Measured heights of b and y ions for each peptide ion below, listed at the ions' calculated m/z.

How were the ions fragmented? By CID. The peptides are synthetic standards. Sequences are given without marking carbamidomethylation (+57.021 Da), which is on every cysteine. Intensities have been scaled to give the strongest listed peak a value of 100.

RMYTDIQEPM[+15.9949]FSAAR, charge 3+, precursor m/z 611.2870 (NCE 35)
226.110 1 b3 2+
246.156 3 y2
317.193 5 y3
349.668 2 y6 2+
390.689 14 b6 2+
398.195 100 y7 2+
404.225 11 y4
451.212 3 b3
454.718 24 b7 2+
462.716 11 y8 2+
519.240 60 b8 2+
526.745 15 y9 2+
551.294 7 y5
552.260 9 b4
567.766 7 b9 2+
583.287 12 y10 2+
641.284 6 b10 2+
667.287 19 b5
698.329 2 y6
714.818 7 b11 2+
758.334 7 b12 2+
772.856 1 y13 2+
780.371 22 b6
793.853 3 b13 2+
795.382 59 y7
829.371 4 b14 2+
908.429 16 b7
924.424 17 y8
1037.472 32 b8
1052.483 2 y9

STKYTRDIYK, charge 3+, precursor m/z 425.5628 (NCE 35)
147.113 9 y1
189.087 10 b2
212.134 1 y3 2+
310.176 7 y2
347.698 3 y5 2+
369.201 5 b6 2+
398.222 7 y6 2+
479.753 33 y7 2+
480.245 22 b4
483.256 8 b8 2+
538.287 5 y4
543.801 100 y8 2+
564.788 18 b9 2+
594.325 6 y9 2+
958.499 3 y7
965.505 2 b8

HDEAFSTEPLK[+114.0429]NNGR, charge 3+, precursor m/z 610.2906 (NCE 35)
232.140 1 y2
253.093 3 b2
300.624 2 b5 2+
346.183 3 y3
351.686 3 y5 2+
382.136 1 b3
408.228 1 y6 2+
453.173 11 b4
456.754 100 y7 2+
459.185 1 b8 2+
460.226 15 y4
507.712 2 b9 2+
521.275 3 y8 2+
564.254 2 b10 2+
571.799 14 y9 2+
600.241 7 b5
685.323 3 b11 2+
687.273 5 b6
688.849 2 y11 2+
702.364 12 y5
724.368 2 y12 2+
742.344 1 b12 2+
788.321 7 b7
788.889 4 y13 2+
799.366 2 b13 2+
815.448 4 y6
846.403 5 y14 2+
912.501 26 y7
917.364 28 b8
1127.500 1 b10

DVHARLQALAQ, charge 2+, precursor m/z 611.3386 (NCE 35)
215.103 1 b2
218.114 26 y2
331.198 12 y3
352.162 19 b3
402.235 15 y4
410.725 9 b7 2+
423.199 11 b4
435.761 3 y8 2+
446.243 49 b8 2+
502.785 79 b9 2+
504.291 100 y9 2+
530.293 11 y5
538.304 14 b10 2+
553.825 33 y10 2+
579.300 19 b5
643.377 7 y6
692.384 19 b6
799.478 15 y7
820.442 61 b7
870.516 26 y8
891.480 45 b8
1004.564 98 b9
1007.574 4 y9
1075.601 1 b10

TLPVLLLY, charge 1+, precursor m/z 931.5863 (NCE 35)
295.165 1 y2
411.260 1 b4
521.333 2 y4
524.344 7 b5
620.402 100 y5
637.428 24 b6
717.455 14 y6
750.512 20 b7

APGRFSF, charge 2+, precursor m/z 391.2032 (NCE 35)
166.086 6 y1
169.097 4 b2
226.119 1 b3
253.118 2 y2
308.664 3 b6 2+
355.685 100 y6 2+
382.220 12 b4
529.288 2 b5
613.309 20 y5
616.320 6 b6
710.362 4 y6

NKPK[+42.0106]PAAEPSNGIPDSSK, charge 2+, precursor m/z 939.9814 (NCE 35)
321.177 7 y3
436.204 3 y4
510.303 10 b4
533.257 38 y5
636.807 3 y13 2+
646.341 2 y6
678.393 2 b6
685.333 4 y14 2+
703.362 4 y7
749.430 3 b7
770.386 2 y15 2+
817.405 3 y8
818.912 100 y16 2+
866.929 2 b17 2+
878.473 15 b8
882.960 7 y17 2+
904.437 4 y9
1001.490 27 y10
1130.532 7 y11
1176.601 3 b11
1201.570 6 y12
1233.622 1 b12
1272.607 2 y13
1346.706 33 b13
1369.659 54 y14
1539.765 1 y15
1558.786 4 b15
1636.818 14 y16

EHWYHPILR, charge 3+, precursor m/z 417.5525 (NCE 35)
249.674 67 y4 2+
399.735 11 y6 2+
492.774 100 y7 2+
498.340 22 y4